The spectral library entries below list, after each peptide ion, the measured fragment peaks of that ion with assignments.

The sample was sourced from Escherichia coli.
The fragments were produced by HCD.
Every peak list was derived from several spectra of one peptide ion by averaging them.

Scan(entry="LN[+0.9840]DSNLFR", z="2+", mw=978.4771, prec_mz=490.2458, ions={69.0700: 1.70, 69.2236: 1.39, 69.2278: 2.32, 70.0290: 1.24, 70.0654: 9.74, 72.0811: 9.99, 74.0604: 2.51, 79.0216: 2.66, 84.0447: 4.50, 84.0810: 9.50, 86.0966: (100.00, "Imm-L/I"), 87.0555: (1.81, "Imm-N"), 88.0396: (1.49, "Imm-D"), 96.3948: 2.20, 101.0709: 3.19, 102.0551: 2.95, 104.0527: 2.32, 110.0713: 10.28, 112.0871: (1.59, "Imm-R-NH3"), 115.0865: 1.50, 116.0707: 1.46, 120.0807: (9.53, "Imm-F"), 129.1021: 12.60, 130.0862: 3.53, 136.0755: 5.22, 143.1178: 1.56, 147.1127: 6.57, 157.1333: 2.93, 158.0923: (2.35, "y1-NH3"), 159.0767: 1.04, 171.1123: 1.66, 175.1188: (11.18, "y1"), 183.1127: 2.21, 185.0554: 1.69, 185.1643: 1.07, 187.1437: 2.33, 190.0971: 1.01, 191.1178: 1.07, 197.1283: 1.49, 199.1803: 2.75, 201.1233: (2.30, "a2"), 202.0822: (2.75, "SN internal"), 204.1340: 1.64, 215.1393: 1.05, 217.1352: 1.03, 219.1127: 1.01, 223.1551: 1.30, 227.1024: 1.07, 229.1171: (2.06, "b2"), 231.0609: (1.49, "N[+0.9840]D internal"), 233.1649: 1.32, 258.1453: 1.03, 305.1561: (1.66, "y2-NH3"), 315.1663: (1.10, "SNL internal"), 322.1868: (2.72, "y2"), 344.1456: (1.05, "b3"), 435.2708: (1.22, "y3"), 549.3156: (1.35, "y4"), 636.3454: (7.40, "y5"), 751.3696: (3.46, "y6"), 866.3976: (6.29, "y7")})
Conf.: 99%

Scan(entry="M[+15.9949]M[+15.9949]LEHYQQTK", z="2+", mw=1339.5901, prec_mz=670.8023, ions={101.0709: (24.87, "Imm-Q"), 110.0713: (58.54, "Imm-H"), 129.1024: (76.56, "y1-H2O"), 130.0864: (37.99, "y1-NH3"), 136.0760: (19.43, "Imm-Y"), 139.0868: 14.88, 147.1130: (66.89, "y1"), 150.0552: 21.04, 167.0818: 17.86, 173.1286: 13.77, 175.1192: 30.83, 187.1442: 14.50, 203.0850: 47.00, 204.0568: 9.35, 213.0872: 12.30, 214.0533: 28.37, 215.1393: 9.11, 217.0822: 8.54, 226.1194: 10.82, 226.1552: 10.46, 230.1502: (12.14, "y2-H2O"), 231.0800: (34.89, "b2-CH4SO"), 235.1085: 9.50, 244.1657: 100.00, 248.1607: (36.89, "y2"), 249.0984: 8.83, 261.1558: 18.63, 267.1092: 17.22, 280.1663: 10.73, 292.1297: 12.21, 295.0781: (34.62, "b2"), 301.1299: 14.14, 344.1644: (21.24, "b3-CH4SO"), 358.2093: (14.69, "y3-H2O"), 359.1925: (23.95, "y3-NH3"), 376.2202: (11.26, "y3"), 380.1958: (14.40, "LEH internal"), 402.7045: (12.74, "y6^2"), 408.1617: (10.64, "b3"), 411.1786: 10.97, 429.1888: (12.92, "HYQ internal"), 430.1762: (10.40, "EHY internal"), 441.1411: 41.87, 456.2454: 31.91, 486.2672: (12.09, "y4-H2O"), 487.2525: (19.23, "y4-NH3"), 494.2304: 9.88, 504.2798: (17.60, "y4"), 543.2595: (9.44, "LEHY internal"), 546.2689: 8.78, 557.2495: (10.99, "HYQQ internal"), 558.2352: (8.82, "EHYQ internal"), 582.2717: 8.34, 598.2941: 11.37, 606.8055: 14.39, 610.2684: (13.81, "b5-CH4SO"), 667.3414: (36.28, "y5"), 674.2668: (8.28, "b5"), 773.3340: (11.35, "b6-CH4SO"), 804.4005: (30.20, "y6"), 868.3078: 11.41, 901.3934: (11.54, "b7-CH4SO"), 933.4435: (18.95, "y7"), 1046.5293: (17.49, "y8")})
Conf.: 99%

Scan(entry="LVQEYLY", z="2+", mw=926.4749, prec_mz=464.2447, ions={72.0816: (18.74, "Imm-V"), 84.0452: (5.36, "Imm-E-H2O"), 86.0972: (100.00, "Imm-L/I"), 101.0716: (9.66, "Imm-Q"), 102.0556: (4.42, "Imm-E"), 119.0496: 3.14, 120.0814: 8.70, 129.1026: 7.23, 130.0867: 3.11, 136.0760: (75.29, "Imm-Y"), 143.1182: 6.70, 147.0444: 4.09, 165.0550: 49.27, 182.0816: (71.58, "y1"), 185.1654: (11.15, "a2"), 213.1602: (5.61, "b2"), 228.1352: (5.28, "VQ internal"), 249.1601: 3.56, 258.1090: (15.93, "QE internal"), 277.1553: (4.82, "y2-H2O"), 293.1133: (5.07, "EY internal"), 295.1661: (4.86, "y2"), 341.2193: (8.58, "b3"), 357.1774: (4.71, "VQE internal"), 403.1620: (3.19, "QEY-H2O internal"), 404.1460: 5.74, 406.1980: (5.13, "EYL internal"), 421.1721: (10.84, "QEY internal"), 442.2679: (1.93, "a4"), 470.2616: (11.64, "b4"), 517.2320: 3.59, 534.2565: (3.57, "QEYL internal"), 605.3306: (3.05, "a5"), 633.3261: (2.76, "b5")})
Conf.: 99%